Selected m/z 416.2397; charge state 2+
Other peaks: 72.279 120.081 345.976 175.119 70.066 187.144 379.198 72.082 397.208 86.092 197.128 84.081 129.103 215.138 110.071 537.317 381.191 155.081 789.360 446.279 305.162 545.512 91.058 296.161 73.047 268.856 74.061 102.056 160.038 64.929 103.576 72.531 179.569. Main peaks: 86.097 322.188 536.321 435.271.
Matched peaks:
175.12: y1 +R
322.19: y2 +F
435.27: y3 +I
536.32: y4 +T
296.16: b3 +(pyro)-QAL
397.21: b4 +T
305.16: y2-17
379.20: b4-18
155.08: a2
187.14: int LT-28
197.13: int LT-18
215.14: int LT
74.06: immonium T
86.10: immonium L/I
120.08: immonium F
Candidate: (pyro)-QALTIFR [secure]
Calculated monoisotopic mass: 830.4650 Da
Precursor mass error: -0.2 ppm
Precursor neutral mass: 830.465 Da

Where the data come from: Source species: Arabidopsis thaliana. The study asks which proteins are near the Arabidopsis FRIENDLY (FMT) protein during translation, using TurboID proximity labelling. Seedlings expressing Turbo-FMT or the Turbo-YFP control were labelled with biotin, with or without prior cycloheximide to block translation. Biotinylated proteins were purified and identified by LC-MS/MS. Seedlings grown 8 days in liquid medium, labelled 6 h with 100 µM biotin (optionally 1 h cycloheximide pre-treatment); streptavidin purification of biotinylated proteins, on-bead trypsin digestion; EASY-nLC 1000 with Q Exactive Plus. Conditions of this sample: material: seedlings; time: 8 days growth, 6 h biotin labelling; medium: liquid medium; extract: streptavidin-purified biotinylated proteins, on-bead trypsin digest. The protein sample was treated with trypsin for digestion. Measured on Q Exactive Plus.